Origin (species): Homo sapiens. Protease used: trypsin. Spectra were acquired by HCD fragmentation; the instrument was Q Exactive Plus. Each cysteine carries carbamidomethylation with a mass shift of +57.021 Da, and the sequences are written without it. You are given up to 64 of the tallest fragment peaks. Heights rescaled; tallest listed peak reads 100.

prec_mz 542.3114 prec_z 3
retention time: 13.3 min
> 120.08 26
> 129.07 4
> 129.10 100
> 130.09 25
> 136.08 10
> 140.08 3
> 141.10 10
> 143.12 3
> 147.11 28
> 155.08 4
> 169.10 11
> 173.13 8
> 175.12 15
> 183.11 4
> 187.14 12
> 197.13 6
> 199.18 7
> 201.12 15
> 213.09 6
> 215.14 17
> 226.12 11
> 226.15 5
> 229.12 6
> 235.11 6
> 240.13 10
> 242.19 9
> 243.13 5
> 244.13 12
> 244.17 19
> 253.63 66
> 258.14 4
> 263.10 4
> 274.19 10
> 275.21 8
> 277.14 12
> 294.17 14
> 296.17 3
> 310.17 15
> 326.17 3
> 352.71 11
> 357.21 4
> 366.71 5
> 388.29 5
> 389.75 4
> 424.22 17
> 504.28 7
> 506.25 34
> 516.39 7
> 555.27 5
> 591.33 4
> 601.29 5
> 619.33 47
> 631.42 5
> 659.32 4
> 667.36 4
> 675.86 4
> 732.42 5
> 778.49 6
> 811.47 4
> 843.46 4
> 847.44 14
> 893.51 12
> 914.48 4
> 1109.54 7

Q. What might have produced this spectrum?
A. {"HRPDLIDFDKLKK": "99%"}

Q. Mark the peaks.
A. 120.08 is F immonium, 129.10 is y1-H2O, 130.09 is y1-NH3, 147.11 is y1, 201.12 is internal DL-CO, 213.09 is internal PD, 229.12 is internal DL, 235.11 is internal DF-CO, 242.19 is internal KL, 244.13 is internal DK, 253.63 is b4++, 263.10 is internal DF, 275.21 is y2, 277.14 is b2-NH3, 294.17 is b2, 310.17 is b5++, 326.17 is internal PDL, 357.21 is internal DKL, 366.71 is b6++, 388.29 is y3, 389.75 is y6++, 424.22 is b7++, 504.28 is internal FDKL, 506.25 is b4, 516.39 is y4, 555.27 is b9++, 619.33 is b5, 675.86 is b11++, 732.42 is b6, 778.49 is y6, 847.44 is b7, 893.51 is y7, 1109.54 is b9

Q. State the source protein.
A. Spectrin beta chain, non-erythrocytic 1 (SPTBN1, Q01082), residues 215 to 227.

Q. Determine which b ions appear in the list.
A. b2, b4, b5, b6, b7, b9 and b11.